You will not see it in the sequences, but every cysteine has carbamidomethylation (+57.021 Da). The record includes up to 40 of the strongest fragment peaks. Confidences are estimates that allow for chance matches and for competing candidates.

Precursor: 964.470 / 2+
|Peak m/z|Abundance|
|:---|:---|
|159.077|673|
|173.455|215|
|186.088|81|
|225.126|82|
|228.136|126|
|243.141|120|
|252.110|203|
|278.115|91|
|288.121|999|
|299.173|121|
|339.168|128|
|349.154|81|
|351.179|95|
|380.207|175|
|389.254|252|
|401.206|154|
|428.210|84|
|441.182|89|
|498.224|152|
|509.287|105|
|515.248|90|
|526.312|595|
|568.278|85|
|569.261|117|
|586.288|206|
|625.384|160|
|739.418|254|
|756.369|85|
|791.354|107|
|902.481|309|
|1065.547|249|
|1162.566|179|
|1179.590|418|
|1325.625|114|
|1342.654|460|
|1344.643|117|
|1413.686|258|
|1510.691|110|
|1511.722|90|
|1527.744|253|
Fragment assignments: [(389.254, "y3 +NKK"), (526.312, "y4 +H"), (625.384, "y5 +V"), (739.418, "y6 +N"), (902.481, "y7 +Y"), (1065.547, "y8 +Y"), (1179.590, "y9 +N"), (1342.654, "y10 +Y"), (1413.686, "y11 +A"), (1527.744, "y12 +N"), (159.077, "b2 +SA"), (288.121, "b3 +E"), (401.206, "b4 +L"), (515.248, "b5 +N"), (586.288, "b6 +A"), (509.287, "y4-NH3"), (1162.566, "y9-NH3"), (1325.625, "y10-NH3"), (1510.691, "y12-NH3"), (498.224, "b5-NH3"), (568.278, "b6-H2O"), (569.261, "b6-NH3"), (186.088, "internal NA"), (228.136, "internal LN"), (252.110, "internal HN"), (278.115, "internal YN"), (299.173, "internal LNA"), (349.154, "internal NAY"), (351.179, "internal NVH"), (380.207, "internal HNK"), (441.182, "internal YNY")]
Sequence: SAELNAYNYYNVHNKK
Confidence: confident, 99%
Alternatives: none in contention
Modifications: none; Calculated monoisotopic mass: 1926.9224 Da; Explained intensity: 88%; Bond coverage: 12 of 15; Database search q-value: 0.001; Protein match: Major outer membrane protein (HMPREF0397_1003, D5RCR8); Location: 235-250; Neutral mass: 1926.925 Da; Stretches of unproven order: S1-A2, N14-K16

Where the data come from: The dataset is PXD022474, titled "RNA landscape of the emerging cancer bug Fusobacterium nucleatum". Material from Fusobacterium nucleatum subsp. nucleatum ATCC 23726 was analysed. Sample conditions: strain: ATCC 23726. Protein digestion was performed with trypsin. Recorded with HCD fragmentation (instrument: Orbitrap Fusion).